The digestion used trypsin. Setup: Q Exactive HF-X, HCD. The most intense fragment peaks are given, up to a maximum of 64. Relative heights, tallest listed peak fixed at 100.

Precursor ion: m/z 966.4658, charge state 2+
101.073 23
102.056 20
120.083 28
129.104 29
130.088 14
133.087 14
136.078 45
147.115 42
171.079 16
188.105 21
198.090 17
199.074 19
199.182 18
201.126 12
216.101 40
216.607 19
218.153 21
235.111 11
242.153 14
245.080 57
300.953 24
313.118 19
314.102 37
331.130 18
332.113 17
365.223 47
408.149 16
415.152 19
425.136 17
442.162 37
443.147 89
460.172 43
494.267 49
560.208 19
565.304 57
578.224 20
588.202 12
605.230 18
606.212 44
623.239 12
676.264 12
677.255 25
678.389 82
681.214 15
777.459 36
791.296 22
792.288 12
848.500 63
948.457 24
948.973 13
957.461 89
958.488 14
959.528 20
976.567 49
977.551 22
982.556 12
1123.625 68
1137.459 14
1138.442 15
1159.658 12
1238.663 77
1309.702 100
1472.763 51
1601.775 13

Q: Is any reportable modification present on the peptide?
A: None to report.

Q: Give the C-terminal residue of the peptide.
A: Lysine, symbol K.

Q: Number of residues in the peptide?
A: Length: 17 residues.

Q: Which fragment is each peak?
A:
y1 +K 147.115
y2 +A 218.153
y3 +F 365.223
y4 +E 494.267
y5 +A 565.304
y6 +L 678.389
y7 +V 777.459
y8 +A 848.500
y9 +Q 976.567
y10 +F 1123.625
y11 +D 1238.663
y12 +A 1309.702
y13 +Y 1472.763
b2 +QS 216.101
b3 +D 331.130
b4 +E 460.172
b5 +Y 623.239
y1-H2O 129.104
y1-NH3 130.088
y2-NH3 201.126
y9-NH3 959.528
b2-H2O 198.090
b2-NH3 199.074
b3-H2O 313.118
b3-NH3 314.102
b4-H2O 442.162
b4-NH3 443.147
b5-H2O 605.230
b5-NH3 606.212
b6-H2O 676.264
b6-NH3 677.255
b7-H2O 791.296
b7-NH3 792.288
b10-H2O 1137.459
b10-NH3 1138.442
a1 101.073
a2 188.105
parent-H2O++ 957.461
YA internal 235.111
DE internal 245.080
SDE internal 332.113
DEY internal 408.149
E immonium 102.056
F immonium 120.083
Y immonium 136.078

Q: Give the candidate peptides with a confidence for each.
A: QSDEYADFQAVLAEFAK
Estimated confidence: very strong

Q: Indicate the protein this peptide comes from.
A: Protein DltD (dltD, A0AB35FYD7, Leuconostoc gelidum), residues 296 to 312 (other genes whose proteins hold it: 2).

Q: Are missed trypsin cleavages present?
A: The peptide contains none.